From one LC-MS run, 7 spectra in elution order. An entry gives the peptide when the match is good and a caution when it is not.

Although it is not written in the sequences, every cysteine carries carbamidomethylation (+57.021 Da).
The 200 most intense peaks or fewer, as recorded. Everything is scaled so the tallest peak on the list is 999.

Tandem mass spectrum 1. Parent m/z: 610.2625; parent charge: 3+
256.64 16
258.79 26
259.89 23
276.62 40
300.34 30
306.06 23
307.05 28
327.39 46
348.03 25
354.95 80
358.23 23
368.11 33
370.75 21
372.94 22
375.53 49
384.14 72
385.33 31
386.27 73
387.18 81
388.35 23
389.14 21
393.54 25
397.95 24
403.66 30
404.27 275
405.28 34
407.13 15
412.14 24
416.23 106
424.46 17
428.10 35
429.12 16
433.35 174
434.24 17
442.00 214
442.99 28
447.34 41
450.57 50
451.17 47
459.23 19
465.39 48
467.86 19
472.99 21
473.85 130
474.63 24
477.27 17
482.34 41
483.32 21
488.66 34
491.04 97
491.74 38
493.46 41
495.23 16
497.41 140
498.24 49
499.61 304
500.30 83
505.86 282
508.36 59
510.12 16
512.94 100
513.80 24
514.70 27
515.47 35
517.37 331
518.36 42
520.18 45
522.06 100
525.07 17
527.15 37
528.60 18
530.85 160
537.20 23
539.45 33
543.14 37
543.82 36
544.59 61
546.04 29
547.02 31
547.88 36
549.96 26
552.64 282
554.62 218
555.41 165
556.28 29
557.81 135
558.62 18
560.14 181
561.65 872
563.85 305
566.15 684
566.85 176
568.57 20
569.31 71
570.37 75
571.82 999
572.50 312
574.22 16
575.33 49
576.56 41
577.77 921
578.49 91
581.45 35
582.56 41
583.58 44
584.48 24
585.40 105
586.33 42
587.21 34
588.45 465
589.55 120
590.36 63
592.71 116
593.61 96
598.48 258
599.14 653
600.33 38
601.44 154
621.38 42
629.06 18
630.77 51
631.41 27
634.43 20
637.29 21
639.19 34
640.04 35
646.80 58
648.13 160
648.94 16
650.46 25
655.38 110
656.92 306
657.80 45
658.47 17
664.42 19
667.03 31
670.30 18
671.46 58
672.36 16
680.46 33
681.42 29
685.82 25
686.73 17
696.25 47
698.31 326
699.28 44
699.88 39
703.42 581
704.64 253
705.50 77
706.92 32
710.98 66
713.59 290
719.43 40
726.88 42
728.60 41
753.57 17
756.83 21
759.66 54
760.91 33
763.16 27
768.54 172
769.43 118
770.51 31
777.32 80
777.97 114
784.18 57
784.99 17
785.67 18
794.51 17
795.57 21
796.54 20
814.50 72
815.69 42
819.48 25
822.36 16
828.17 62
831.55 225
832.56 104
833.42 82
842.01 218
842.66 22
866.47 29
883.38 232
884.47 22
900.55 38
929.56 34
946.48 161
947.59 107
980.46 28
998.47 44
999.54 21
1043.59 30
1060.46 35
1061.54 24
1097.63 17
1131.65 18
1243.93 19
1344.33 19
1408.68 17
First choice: SSS[Phospho]RAEANDQDAIQEK
Est. probability: 0.45
Could also be: SS[Phospho]SRAEANDQDAIQEK (0.35); S[Phospho]SSRAEANDQDAIQEK (0.15)
Organism: Mus musculus
Peak assignments (top candidate):
577.77: parent-H3PO4³⁺
566.15: y10²⁺
703.42: y6
588.45: y5
517.37: y4
698.31: b6
572.50: b11-H3PO4²⁺
656.92: b12²⁺
563.85: b10²⁺
499.61: b9²⁺
713.59: b13²⁺
552.64: y14³⁺
404.27: y3
883.38: b8
831.55: y7
842.01: b15²⁺
433.35: b8-H2O²⁺
768.54: b14-H2O²⁺
946.48: y8
530.85: y9²⁺
473.85: y8²⁺
589.55: y5 M+1
947.59: y8 M+1
416.23: y7²⁺
832.56: y7 M+1
387.18: y3-NH3
777.32: b14²⁺
570.37: y5-H2O
386.27: y3-H2O
569.31: b5
671.46: b7-H3PO4
998.47: b9
699.28: b6 M+1
518.36: y4 M+1
1060.46: y9
405.28: y3 M+1
1061.54: y9 M+1
388.35: y3-NH3 M+1
884.47: b8 M+1
999.54: b9 M+1
672.36: b7-H3PO4 M+1

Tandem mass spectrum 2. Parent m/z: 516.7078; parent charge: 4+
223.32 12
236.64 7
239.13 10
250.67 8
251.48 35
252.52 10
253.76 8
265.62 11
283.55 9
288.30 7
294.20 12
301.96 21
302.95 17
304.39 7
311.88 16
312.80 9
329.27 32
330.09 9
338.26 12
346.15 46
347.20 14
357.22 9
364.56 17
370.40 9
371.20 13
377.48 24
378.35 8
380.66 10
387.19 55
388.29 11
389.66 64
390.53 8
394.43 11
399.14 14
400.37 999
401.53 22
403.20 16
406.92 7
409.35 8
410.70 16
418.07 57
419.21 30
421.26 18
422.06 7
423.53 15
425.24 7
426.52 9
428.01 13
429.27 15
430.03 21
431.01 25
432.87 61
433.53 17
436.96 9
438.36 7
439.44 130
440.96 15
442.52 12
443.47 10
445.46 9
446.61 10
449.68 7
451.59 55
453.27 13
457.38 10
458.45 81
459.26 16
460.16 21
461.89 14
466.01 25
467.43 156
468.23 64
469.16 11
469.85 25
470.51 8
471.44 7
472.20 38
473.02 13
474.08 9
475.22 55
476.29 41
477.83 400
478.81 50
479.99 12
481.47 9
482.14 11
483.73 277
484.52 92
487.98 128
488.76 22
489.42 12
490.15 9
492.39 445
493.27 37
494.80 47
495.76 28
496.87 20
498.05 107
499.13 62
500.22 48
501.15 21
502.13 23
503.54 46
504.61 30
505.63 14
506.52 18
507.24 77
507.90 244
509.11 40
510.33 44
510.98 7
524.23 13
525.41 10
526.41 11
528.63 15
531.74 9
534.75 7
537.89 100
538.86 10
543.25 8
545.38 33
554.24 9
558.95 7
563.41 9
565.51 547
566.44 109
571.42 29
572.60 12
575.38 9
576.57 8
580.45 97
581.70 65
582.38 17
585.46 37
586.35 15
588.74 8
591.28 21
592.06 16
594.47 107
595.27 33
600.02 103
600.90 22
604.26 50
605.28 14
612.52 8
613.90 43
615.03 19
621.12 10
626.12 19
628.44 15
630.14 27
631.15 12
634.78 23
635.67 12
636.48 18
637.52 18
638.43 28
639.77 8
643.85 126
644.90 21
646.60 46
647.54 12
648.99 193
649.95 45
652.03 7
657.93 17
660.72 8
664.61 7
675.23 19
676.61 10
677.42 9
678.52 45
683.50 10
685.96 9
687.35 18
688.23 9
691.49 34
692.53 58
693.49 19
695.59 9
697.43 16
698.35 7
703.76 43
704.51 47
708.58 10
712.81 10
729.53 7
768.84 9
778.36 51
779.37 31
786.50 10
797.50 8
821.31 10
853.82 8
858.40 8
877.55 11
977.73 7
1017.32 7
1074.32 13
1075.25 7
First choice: S[Phospho]HSHEDEDGIVSSEYHR
Est. probability: 0.55
Could also be: SHS[Phospho]HEDEDGIVSSEYHR (0.45)
Organism: Mus musculus
Peak assignments (top candidate):
492.39: parent-H3PO4⁴⁺
439.44: y7²⁺
643.85: b11²⁺
594.47: b10²⁺
498.05: b14-H3PO4³⁺
537.89: b9²⁺
475.22: y3
778.36: y6
604.26: y4
545.38: b10-H3PO4²⁺
779.37: y6 M+1
638.43: b12-H3PO4²⁺
460.16: b8-H3PO4²⁺
605.28: y4 M+1

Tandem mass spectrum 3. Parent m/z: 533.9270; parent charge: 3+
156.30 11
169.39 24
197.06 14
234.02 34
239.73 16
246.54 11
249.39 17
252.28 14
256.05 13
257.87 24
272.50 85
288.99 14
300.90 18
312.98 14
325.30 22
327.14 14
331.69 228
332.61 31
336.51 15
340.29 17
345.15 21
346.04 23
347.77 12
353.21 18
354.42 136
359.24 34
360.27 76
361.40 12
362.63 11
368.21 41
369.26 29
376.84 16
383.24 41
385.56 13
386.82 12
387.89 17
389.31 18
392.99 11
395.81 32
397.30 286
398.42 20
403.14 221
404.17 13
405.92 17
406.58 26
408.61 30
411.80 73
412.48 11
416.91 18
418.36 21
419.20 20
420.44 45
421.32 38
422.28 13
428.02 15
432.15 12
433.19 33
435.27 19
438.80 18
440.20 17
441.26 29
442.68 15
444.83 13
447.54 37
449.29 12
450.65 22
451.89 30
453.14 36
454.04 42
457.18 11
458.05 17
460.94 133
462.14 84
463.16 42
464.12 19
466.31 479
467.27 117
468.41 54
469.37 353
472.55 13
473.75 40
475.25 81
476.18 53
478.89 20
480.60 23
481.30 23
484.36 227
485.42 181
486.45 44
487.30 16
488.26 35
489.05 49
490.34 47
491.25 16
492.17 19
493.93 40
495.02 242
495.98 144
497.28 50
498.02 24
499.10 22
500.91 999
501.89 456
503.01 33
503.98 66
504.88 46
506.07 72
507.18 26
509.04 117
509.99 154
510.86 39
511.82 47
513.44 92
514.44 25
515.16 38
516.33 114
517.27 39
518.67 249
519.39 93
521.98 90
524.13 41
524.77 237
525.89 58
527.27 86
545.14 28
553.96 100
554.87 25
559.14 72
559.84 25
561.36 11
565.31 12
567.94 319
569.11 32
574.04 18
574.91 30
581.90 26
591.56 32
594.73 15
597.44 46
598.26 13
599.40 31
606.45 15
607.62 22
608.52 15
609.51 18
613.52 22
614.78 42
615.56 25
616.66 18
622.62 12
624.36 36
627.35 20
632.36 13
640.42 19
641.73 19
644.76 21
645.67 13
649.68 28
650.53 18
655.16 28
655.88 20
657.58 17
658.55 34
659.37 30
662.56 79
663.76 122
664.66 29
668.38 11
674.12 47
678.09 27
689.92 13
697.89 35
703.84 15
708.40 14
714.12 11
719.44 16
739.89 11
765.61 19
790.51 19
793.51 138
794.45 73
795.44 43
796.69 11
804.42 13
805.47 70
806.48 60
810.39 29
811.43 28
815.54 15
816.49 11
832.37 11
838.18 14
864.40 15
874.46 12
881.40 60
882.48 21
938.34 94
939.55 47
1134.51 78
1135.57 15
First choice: RS[Phospho]SVNGEAGPVPPPR
Est. probability: 0.50
Could also be: RSS[Phospho]VNGEAGPVPPPR (0.50)
Organism: Mus musculus
Peak assignments (top candidate):
500.91: parent-H3PO4³⁺
466.31: y4
469.37: b10-H3PO4²⁺
567.94: b11²⁺
518.67: b11-H3PO4²⁺ or b10²⁺
331.69: y6²⁺
509.99: b4 or b10-NH3²⁺
467.27: y4 M+1
938.34: b9
1134.51: b11
881.40: b8
624.36: b5
810.39: b7
882.48: b8 M+1
1135.57: b11 M+1

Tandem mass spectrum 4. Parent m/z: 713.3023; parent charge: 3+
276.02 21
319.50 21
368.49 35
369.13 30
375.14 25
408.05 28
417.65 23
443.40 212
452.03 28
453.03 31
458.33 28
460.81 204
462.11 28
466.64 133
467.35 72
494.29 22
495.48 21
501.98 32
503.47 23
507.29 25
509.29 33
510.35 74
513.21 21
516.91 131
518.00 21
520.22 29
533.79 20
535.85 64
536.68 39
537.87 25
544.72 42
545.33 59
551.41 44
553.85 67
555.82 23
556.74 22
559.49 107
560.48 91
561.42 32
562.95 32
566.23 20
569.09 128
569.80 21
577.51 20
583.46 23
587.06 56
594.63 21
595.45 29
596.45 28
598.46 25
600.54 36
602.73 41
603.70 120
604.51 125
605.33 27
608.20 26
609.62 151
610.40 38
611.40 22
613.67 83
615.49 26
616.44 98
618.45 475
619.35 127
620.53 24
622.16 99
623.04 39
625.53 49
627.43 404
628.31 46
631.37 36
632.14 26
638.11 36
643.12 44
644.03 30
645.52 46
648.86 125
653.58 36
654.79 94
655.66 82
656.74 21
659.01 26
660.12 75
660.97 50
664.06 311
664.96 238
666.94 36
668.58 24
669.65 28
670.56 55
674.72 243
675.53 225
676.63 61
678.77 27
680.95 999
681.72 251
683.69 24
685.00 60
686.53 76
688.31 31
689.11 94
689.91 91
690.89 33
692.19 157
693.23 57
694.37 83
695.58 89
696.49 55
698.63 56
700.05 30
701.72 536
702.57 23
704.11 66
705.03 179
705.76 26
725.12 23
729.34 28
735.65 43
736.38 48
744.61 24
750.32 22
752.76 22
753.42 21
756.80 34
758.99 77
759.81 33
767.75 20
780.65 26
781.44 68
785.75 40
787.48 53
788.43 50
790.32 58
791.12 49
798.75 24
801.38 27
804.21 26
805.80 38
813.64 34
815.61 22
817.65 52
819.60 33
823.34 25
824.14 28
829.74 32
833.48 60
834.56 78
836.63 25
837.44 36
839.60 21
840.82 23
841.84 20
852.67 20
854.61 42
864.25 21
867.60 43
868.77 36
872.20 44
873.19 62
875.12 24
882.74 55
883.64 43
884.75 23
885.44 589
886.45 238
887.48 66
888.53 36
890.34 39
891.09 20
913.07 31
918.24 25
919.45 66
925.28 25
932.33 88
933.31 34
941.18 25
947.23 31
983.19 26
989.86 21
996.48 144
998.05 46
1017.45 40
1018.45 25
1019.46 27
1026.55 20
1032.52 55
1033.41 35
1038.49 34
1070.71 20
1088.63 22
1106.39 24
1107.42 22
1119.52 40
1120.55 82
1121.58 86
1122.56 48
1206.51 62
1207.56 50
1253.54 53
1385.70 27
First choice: S[Phospho]HSTEPNVSSFPNDPSPMK
Est. probability: 0.55
Could also be: SHS[Phospho]TEPNVSSFPNDPSPMK (0.35); SHST[Phospho]EPNVSSFPNDPSPMK (0.10)
Organism: Mus musculus
Peak assignments (top candidate):
680.95: parent-H3PO4³⁺
885.44: y8
701.72: y13-H2O²⁺
618.45: b11-H2O²⁺
627.43: b11²⁺
886.45: y8 M+1
443.40: y8²⁺
996.48: b18²⁺
516.91: y9²⁺
559.49: y5
622.16: b5
932.33: b8
1253.54: b11
623.04: b5 M+1
933.31: b8 M+1
1019.46: b9

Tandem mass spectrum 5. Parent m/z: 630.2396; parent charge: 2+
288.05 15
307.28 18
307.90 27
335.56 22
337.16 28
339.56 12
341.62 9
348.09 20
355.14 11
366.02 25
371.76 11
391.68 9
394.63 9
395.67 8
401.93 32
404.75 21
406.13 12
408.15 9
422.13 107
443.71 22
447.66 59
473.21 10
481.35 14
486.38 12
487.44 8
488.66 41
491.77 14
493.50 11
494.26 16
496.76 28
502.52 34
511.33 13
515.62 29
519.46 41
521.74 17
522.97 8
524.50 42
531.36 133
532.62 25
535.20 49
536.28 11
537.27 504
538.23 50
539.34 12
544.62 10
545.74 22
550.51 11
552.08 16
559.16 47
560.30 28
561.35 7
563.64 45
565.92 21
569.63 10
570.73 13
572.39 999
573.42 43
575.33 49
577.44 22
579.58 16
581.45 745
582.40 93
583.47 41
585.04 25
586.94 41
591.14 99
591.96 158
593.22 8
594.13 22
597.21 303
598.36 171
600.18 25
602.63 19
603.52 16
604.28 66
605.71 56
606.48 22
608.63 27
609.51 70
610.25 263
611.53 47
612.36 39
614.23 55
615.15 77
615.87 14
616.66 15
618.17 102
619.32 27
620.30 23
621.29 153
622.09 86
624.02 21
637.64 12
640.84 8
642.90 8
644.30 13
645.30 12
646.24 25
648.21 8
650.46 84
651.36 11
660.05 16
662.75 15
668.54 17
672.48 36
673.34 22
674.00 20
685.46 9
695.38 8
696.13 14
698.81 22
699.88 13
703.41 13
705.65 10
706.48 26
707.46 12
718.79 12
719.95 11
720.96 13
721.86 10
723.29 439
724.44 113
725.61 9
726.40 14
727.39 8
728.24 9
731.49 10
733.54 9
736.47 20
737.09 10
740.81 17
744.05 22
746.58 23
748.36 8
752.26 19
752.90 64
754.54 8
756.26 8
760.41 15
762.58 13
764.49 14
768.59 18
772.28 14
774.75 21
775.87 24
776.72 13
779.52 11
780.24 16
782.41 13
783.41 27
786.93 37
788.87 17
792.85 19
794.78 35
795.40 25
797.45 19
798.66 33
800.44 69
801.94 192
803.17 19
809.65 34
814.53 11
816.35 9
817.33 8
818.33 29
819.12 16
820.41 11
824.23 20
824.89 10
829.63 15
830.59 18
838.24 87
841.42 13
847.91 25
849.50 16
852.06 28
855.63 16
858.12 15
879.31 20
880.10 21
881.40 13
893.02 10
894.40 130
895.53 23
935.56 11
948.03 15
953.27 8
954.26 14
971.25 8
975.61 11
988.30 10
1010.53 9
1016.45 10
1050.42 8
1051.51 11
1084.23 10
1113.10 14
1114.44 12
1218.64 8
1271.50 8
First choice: [Gln->pyro-Glu]-QSS[Phospho]PFLDDCK
Est. probability: 0.75
Could also be: [Gln->pyro-Glu]-QS[Phospho]SPFLDDCK (0.15)
Organism: Mus musculus
Peak assignments (top candidate):
581.45: parent-H3PO4²⁺
537.27: y4
723.29: b6
610.25: b5
621.29: parent-H2O²⁺
531.36: y8²⁺
894.40: y7
724.44: b6 M+1
422.13: y3
838.24: b7
650.46: y5
538.23: y4 M+1
366.02: b3
895.53: y7 M+1
348.09: b3-H2O
651.36: y5 M+1

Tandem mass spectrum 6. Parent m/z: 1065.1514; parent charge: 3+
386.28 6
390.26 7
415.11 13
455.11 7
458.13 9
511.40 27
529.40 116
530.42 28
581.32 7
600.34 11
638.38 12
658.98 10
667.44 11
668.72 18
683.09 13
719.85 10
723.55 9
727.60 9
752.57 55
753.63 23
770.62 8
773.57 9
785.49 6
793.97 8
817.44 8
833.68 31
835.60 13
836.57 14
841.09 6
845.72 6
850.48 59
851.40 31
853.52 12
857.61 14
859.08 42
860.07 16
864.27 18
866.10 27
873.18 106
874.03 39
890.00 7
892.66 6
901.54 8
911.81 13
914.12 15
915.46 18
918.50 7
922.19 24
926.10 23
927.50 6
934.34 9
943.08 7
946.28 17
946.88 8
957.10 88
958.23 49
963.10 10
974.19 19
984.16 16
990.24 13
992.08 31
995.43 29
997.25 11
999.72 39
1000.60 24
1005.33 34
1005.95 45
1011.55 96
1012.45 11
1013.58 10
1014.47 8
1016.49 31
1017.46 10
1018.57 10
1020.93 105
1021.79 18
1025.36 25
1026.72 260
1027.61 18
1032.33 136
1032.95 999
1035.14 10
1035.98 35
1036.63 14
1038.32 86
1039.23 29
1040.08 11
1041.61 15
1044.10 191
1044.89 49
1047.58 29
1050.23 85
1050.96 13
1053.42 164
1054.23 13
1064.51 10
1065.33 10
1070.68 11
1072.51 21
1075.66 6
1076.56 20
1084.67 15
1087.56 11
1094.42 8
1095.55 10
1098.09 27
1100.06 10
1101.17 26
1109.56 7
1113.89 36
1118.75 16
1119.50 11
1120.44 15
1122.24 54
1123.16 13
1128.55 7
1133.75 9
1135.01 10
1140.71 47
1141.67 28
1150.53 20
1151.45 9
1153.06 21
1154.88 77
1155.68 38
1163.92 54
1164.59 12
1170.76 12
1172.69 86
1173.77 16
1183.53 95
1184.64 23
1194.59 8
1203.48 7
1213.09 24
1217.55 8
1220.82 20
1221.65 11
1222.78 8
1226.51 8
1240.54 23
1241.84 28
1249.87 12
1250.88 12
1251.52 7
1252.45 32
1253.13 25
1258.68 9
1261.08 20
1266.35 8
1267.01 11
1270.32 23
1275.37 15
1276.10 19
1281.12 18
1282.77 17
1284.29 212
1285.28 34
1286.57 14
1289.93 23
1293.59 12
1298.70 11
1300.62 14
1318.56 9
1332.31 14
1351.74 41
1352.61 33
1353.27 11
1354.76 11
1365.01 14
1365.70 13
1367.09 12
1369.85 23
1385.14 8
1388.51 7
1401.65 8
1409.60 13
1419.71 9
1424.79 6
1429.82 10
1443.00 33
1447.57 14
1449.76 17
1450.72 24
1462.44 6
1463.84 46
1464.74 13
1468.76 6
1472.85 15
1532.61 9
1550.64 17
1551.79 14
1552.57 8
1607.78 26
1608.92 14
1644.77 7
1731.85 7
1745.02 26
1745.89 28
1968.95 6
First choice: [Gln->pyro-Glu]-QVM[Oxidation]GPSGPGFHGNVVSGHPASAATTPGS[Phospho]PSLGR
Est. probability: 0.80
Could also be: [Gln->pyro-Glu]-QVM[Oxidation]GPSGPGFHGNVVSGHPASAATTPGSPS[Phospho]LGR (0.05)
Organism: Mus musculus
Peak assignments (top candidate):
1032.95: parent-H3PO4³⁺
1284.29: b28-H3PO4²⁺
529.40: y5
873.18: b18²⁺
1183.53: y13-H3PO4 or y24-H2O²⁺
957.10: b20²⁺
1172.69: b25²⁺
1050.23: y22²⁺
850.48: y8
752.57: y8-H3PO4
1122.24: b24²⁺
1463.84: b15
1351.74: y15-H3PO4
1035.98: b22²⁺
851.40: y8 M+1
1745.89: b18 M+1
530.42: y5 M+1
511.40: y5-H2O
1745.02: b18
1607.78: b17
1369.85: y30-H3PO4²⁺
753.63: y8-H3PO4 M+1
1608.92: b17 M+1
1464.74: b15 M+1

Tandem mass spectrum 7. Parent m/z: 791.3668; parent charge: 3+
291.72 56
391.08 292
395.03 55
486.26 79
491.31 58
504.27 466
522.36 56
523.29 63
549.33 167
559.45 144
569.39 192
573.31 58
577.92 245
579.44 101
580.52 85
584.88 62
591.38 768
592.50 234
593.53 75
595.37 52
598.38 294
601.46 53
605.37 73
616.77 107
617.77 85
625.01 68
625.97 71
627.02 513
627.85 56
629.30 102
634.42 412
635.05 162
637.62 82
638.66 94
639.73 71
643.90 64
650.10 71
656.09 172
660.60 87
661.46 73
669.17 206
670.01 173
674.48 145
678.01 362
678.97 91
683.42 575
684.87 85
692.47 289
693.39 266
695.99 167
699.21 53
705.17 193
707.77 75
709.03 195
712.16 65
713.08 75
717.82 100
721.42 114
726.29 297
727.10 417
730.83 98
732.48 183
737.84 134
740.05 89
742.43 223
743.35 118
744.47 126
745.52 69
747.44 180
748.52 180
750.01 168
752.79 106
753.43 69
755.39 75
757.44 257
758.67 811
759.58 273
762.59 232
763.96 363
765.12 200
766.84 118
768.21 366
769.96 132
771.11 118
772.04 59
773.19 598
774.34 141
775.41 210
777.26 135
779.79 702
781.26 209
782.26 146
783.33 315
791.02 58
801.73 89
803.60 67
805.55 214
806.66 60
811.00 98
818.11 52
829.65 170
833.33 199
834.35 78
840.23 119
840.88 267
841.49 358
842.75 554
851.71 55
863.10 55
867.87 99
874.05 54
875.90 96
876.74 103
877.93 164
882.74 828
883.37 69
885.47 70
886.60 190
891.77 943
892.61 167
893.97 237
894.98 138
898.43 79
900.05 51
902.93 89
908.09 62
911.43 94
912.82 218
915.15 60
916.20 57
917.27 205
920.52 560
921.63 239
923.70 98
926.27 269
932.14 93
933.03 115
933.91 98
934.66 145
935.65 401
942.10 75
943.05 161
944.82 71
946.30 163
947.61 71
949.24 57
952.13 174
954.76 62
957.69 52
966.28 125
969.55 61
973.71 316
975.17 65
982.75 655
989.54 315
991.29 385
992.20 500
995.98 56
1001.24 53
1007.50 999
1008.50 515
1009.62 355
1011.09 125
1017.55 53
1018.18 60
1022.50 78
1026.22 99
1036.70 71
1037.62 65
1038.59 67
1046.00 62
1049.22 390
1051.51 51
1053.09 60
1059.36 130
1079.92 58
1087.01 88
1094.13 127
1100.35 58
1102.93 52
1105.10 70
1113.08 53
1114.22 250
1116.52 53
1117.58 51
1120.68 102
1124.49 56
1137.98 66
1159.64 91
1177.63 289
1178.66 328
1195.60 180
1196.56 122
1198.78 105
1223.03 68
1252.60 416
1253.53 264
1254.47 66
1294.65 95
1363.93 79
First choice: RGSVVS[Phospho]EVDDAGISDLTSLDEK
Est. probability: 0.55
Could also be: RGS[Phospho]VVSEVDDAGISDLTSLDEK (0.40)
Organism: Mus musculus
Peak assignments (top candidate):
1007.50: y9
891.77: b17²⁺
758.67: parent-H3PO4³⁺
591.38: y5
683.42: b13²⁺
920.52: y8
842.75: b17-H3PO4²⁺
1008.50: y9 M+1
627.02: b12²⁺
504.27: y4
727.10: b14²⁺
1252.60: b12
634.42: b13-H3PO4²⁺
1049.22: b20²⁺
678.01: b14-H3PO4²⁺
598.38: b11²⁺
692.47: y6
1177.63: y11
840.88: b16²⁺
1253.53: b12 M+1
577.92: b12-H3PO4²⁺
921.63: y8 M+1
592.50: y5 M+1
805.55: y7
1195.60: b11
549.33: b11-H3PO4²⁺
1196.56: b11 M+1
1120.68: y10
740.05: y14²⁺
486.26: y4-H2O
1036.70: y19²⁺
625.01: y12²⁺
806.66: y7 M+1
573.31: y5-H2O
1124.49: b10

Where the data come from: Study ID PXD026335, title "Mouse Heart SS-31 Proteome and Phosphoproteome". The sample was taken from Mus musculus. Sample conditions: material: heart; extract: phosphopeptide enrichment (Fe-IMAC); method: LTQ Orbitrap Velos, CID ion trap MS/MS. Digested with trypsin. Dissociation method: CID. Fragments were measured at unit resolution, so match them within 0.5 m/z.